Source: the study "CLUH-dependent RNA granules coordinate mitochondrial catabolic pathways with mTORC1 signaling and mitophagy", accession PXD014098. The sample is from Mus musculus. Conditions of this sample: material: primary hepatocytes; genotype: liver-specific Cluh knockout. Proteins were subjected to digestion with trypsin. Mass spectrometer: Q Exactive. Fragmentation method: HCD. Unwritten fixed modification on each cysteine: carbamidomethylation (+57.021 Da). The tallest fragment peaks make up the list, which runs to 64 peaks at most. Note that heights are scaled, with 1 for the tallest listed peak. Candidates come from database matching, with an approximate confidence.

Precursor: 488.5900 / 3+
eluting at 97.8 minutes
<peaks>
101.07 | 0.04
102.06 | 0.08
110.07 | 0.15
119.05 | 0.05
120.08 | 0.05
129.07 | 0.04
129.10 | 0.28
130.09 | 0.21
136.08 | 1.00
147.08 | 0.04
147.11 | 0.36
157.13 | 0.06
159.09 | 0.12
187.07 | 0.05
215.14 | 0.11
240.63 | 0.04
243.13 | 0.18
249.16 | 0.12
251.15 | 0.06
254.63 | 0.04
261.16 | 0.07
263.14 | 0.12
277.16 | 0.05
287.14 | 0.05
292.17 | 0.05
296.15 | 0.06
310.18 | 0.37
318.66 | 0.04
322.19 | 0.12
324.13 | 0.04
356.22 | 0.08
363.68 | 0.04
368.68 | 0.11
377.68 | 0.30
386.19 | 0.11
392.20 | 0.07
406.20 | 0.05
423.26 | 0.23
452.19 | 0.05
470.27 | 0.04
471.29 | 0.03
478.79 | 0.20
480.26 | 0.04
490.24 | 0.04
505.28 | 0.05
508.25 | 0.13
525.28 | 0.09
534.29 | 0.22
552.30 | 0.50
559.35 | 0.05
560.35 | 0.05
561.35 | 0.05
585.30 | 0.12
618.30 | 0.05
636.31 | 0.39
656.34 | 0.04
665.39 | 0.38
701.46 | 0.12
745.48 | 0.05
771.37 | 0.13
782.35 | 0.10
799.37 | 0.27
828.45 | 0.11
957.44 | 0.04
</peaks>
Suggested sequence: ALHGEQYLELYK [99%]
Modifications: none
Elemental formula: C68H102N16O20
Calculated monoisotopic mass: 1462.7456 Da
Precursor error: +1.7 ppm
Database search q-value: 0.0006
Interpreted peaks: {"y(1)": 147.11, "y(2)": 310.18, "y(3)": 423.26, "y(4)": 552.30, "y(5)": 665.39, "y(6)": 828.45, "b(3)": 322.19, "b(5)": 508.25, "b(5)++": 254.63, "b(6)": 636.31, "b(6)++": 318.66, "b(7)": 799.37, "y(1)-H2O": 129.10, "y(1)-NH3": 130.09, "y(2)-H2O": 292.17, "y(2)-NH3++": 147.08, "y(4)-H2O": 534.29, "b(5)-H2O": 490.24, "b(6)-H2O": 618.30, "b(7)-NH3": 782.35, "a(2)": 157.13, "a(5)": 480.26, "int GE": 187.07, "int LE-CO": 215.14, "int LE": 243.13, "int YL-CO": 249.16, "int LH": 251.15, "int YL": 277.16, "int HGE": 324.13, "int LEL": 356.22, "int YLE": 406.20, "int HGEQ": 452.19, "imm. Q": 101.07, "imm. E": 102.06, "imm. H": 110.07, "imm. Y": 136.08}